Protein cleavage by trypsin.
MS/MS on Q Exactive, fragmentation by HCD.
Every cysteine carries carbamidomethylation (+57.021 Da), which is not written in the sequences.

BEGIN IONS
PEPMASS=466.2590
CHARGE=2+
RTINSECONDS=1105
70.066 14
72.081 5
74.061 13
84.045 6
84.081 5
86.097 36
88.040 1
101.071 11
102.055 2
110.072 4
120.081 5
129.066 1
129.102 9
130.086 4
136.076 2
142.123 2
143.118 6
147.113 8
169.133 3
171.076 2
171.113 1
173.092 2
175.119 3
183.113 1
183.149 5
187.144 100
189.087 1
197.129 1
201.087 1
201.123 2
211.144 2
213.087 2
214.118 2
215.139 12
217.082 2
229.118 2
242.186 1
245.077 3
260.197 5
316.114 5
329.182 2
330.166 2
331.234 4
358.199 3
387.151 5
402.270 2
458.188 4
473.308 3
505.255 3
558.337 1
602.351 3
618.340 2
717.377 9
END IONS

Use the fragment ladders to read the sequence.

The precursor's neutral mass is 930.503 Da, given m/z 466.2590 and charge 2+.

y ladder (C-terminus first), start = water + proton (19.018):
y1 147.113: +128.095 = K
y2 260.197: +113.084 = L/I
y3 331.234: +71.037 = A
y4 402.270: +71.036 = A
y5 473.308: +71.038 = A
y6 602.351: +129.043 = E
y7 717.377: +115.026 = D
Step from the last y ion to MH+: 214.13 = perhaps L/I + T (order unknown)

b series read N-terminus first; origin at a proton (1.007):
b2 215.139: +214.132 = perhaps L/I + T (order unknown)
b3 330.166: +115.027 = D

What the steps support is (214.132 Da)DEAAALK; they leave the rest open. I and L are not distinguished.

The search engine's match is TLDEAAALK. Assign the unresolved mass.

TL weighs 214.132, for the gap of 214.132.
Peptide mass: 930.502 Da (calculated).

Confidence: 99%
Peaks accounted for:
- 74.06: a1
- 84.05: immonium E-H2O
- 84.08: immonium K-NH3
- 86.10: immonium L/I
- 88.04: immonium D
- 102.06: immonium E
- 129.10: y1-H2O
- 130.09: y1-NH3
- 147.11: y1
- 173.09: internal EA-CO
- 187.14: a2
- 197.13: b2-H2O
- 201.09: internal EA
- 201.12: internal LD-CO
- 214.12: internal AAA
- 215.14: b2
- 217.08: internal DE-CO
- 229.12: internal LD
- 242.19: y2-H2O
- 245.08: internal DE
- 260.20: y2
- 316.11: internal DEA
- 330.17: b3
- 331.23: y3
- 387.15: internal DEAA
- 402.27: y4
- 473.31: y5
- 602.35: y6
- 717.38: y7